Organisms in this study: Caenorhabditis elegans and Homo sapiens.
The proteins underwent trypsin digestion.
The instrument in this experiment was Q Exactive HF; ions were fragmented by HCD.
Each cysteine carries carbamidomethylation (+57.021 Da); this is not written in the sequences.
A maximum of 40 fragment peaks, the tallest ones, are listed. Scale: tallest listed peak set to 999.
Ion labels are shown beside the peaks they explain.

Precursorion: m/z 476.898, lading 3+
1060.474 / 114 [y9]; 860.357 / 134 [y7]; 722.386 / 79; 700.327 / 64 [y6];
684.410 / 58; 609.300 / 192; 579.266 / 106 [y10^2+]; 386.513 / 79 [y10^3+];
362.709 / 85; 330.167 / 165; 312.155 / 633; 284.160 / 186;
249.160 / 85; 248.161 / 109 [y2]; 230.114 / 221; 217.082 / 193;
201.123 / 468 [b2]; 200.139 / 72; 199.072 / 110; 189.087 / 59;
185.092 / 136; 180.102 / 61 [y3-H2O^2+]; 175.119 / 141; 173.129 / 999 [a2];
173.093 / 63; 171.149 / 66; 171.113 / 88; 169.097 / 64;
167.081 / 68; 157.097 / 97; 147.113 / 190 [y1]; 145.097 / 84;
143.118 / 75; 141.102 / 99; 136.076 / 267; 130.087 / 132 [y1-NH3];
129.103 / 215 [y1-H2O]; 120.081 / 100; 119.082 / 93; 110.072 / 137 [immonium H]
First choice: SLAPSICGHEETK, high
Share of listed intensity explained: 44%
Protein: DNA replication licensing factor MCM3 (mcm-3, Q9XVR7)
Residues: 305-317
Protein's organism: Caenorhabditis elegans
Order not fixed by the main ion series: S1-L2, S5-I6, G8-E11